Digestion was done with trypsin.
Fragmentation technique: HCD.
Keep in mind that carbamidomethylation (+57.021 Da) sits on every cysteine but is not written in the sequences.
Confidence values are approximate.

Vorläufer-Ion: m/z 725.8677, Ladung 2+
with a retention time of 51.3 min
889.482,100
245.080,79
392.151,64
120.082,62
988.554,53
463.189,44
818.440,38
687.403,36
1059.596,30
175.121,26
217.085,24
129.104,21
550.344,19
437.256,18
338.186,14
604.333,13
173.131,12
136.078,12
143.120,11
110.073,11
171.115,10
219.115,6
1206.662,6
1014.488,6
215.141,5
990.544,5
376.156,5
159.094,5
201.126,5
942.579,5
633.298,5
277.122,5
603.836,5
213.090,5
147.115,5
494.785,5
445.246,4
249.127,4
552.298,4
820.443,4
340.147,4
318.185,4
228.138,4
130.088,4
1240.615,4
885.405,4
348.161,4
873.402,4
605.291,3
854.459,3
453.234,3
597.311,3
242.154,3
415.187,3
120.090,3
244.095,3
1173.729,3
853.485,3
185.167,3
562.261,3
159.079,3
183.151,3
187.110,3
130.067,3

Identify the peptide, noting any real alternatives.
DEFAVAMHLVYR
P(correct): 0.99

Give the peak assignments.
110.073 imm H; 120.082 imm F; 136.078 imm Y; 143.120 internal AV-CO; 171.115 internal AV; 175.121 y1; 217.085 a2; 219.115 internal FA; 242.154 internal AVA; 245.080 b2; 249.127 internal EF-CO; 277.122 internal EF; 318.185 internal FAV; 338.186 y2; 340.147 internal AMH; 348.161 internal EFA; 392.151 b3; 437.256 y3; 445.246 y7++; 453.234 internal AMHL; 463.189 b4; 494.785 y8++; 550.344 y4; 562.261 b5; 603.836 y10++; 633.298 b6; 687.403 y5; 818.440 y6; 889.482 y7; 988.554 y8; 1014.488 b9; 1059.596 y9; 1206.662 y10

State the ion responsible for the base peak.
The peak at m/z 889.482 comes from y7, that is, the last 7 residues (AMHLVYR), charge 1+.

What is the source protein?
Epidermal growth factor receptor substrate 15-like 1 (EPS15L1, Q9UBC2), residues 182 to 193.

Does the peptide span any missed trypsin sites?
No missed cleavages.